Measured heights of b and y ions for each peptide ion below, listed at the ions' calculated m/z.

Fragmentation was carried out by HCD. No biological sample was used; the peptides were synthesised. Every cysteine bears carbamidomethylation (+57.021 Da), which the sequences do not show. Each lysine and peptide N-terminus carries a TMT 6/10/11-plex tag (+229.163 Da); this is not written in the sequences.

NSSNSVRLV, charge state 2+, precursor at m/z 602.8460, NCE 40
118.086, 6 y1; 231.170, 19 y2; 344.213, 25 b1; 387.271, 17 y3; 431.245, 25 b2; 486.340, 11 y4; 487.764, 81 b7++; 518.277, 36 b3; 544.307, 14 b8++; 632.320, 47 b4
687.415, 8 y6; 719.352, 100 b5; 774.447, 22 y7; 818.421, 36 b6; 861.479, 31 y8

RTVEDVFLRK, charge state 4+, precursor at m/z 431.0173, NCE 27
415.732, 100 b5++; 446.303, 100 y5++; 465.266, 25 b6++; 503.816, 25 y6++; 538.801, 25 b7++; 568.337, 25 y7++

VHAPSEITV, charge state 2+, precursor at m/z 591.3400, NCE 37
110.071, 1 imm. H; 118.086, 3 y1; 219.134, 28 y2; 317.697, 11 b4++; 329.239, 12 b1; 361.213, 30 b5++; 425.735, 100 b6++; 427.224, 6 y8++; 466.298, 41 b2; 482.277, 9 b7++
532.801, 2 b8++; 537.335, 78 b3; 634.387, 1 b4; 721.419, 5 b5; 850.462, 29 b6; 963.546, 4 b7

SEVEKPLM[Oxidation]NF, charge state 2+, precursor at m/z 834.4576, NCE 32
317.202, 15 b1; 427.165, 7 y3; 446.245, 48 b2; 516.310, 84 b5++; 545.313, 27 b3; 564.837, 15 b6++; 621.379, 100 b7++; 637.301, 26 y5; 674.356, 57 b4; 694.897, 43 b8++
751.918, 46 b9++; 994.559, 18 y6; 1031.614, 61 b5; 1123.602, 13 y7; 1222.670, 10 y8; 1241.751, 10 b7

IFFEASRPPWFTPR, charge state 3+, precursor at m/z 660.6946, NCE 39
175.119, 23 y1; 272.172, 19 y2; 343.254, 43 b1; 373.219, 8 y3; 402.214, 14 y6++; 450.740, 40 y7++; 490.323, 34 b2; 520.288, 18 y4; 528.791, 3 y8++; 540.806, 59 b7++
572.307, 2 y9++; 589.332, 4 b8++; 607.825, 34 y10++; 637.391, 30 b3; 672.346, 4 y11++; 706.367, 11 y5; 730.898, 25 b10++; 745.881, 8 y12++; 766.434, 51 b4; 803.420, 33 y6
804.432, 29 b11++; 819.415, 40 y13++; 837.471, 22 b5; 854.956, 15 b12++; 900.473, 100 y7; 903.482, 8 b13++; 924.503, 12 b6; 1080.604, 2 b7